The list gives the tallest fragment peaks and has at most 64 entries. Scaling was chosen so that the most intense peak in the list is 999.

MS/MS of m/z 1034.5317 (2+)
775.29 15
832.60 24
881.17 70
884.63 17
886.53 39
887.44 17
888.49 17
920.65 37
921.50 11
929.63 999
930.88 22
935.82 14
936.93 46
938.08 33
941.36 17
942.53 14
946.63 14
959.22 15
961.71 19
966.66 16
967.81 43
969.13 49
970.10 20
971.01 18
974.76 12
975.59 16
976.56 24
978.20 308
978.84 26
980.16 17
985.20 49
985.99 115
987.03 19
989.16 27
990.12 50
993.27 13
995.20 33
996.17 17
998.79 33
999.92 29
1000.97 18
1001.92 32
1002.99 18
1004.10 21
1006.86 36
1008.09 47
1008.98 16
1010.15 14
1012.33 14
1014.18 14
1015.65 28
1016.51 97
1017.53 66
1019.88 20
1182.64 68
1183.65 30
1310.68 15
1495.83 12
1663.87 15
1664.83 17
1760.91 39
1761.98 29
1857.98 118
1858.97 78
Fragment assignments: 832.60: y19++, 881.17: y20++, 886.53: b9, 887.44: b9 13C, 929.63: y21++, 978.20: y22++, 1182.64: y14, 1183.65: y14 13C, 1760.91: y20, 1761.98: y20 13C, 1857.98: y21, 1858.97: y21 13C
Best match: LPPPPAGQQPGSGPSGPGGAVSR - 0.90
Molecular formula: C89H142N28O29
Calculated monoisotopic mass: 2067.0498 Da
Error: -0.4 ppm
Intensity explained: 56%
Bond coverage: 5 of 22
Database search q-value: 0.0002
Protein: Uncharacterized protein (CHLRE_12g498150v5, A0A2K3D3E8)
Location: 332-354
Observed mass: 2067.049 Da
Order not shown by the fragments: P5-Q9, P10-R23

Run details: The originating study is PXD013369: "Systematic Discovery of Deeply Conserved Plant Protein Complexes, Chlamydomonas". The sample was prepared from Chlamydomonas reinhardtii. The sample: run type: fraction series; material: whole cells; fraction: 50. Cleavage enzyme: trypsin. Fragmentation technique: CID. Fragment tolerance: 0.5 m/z.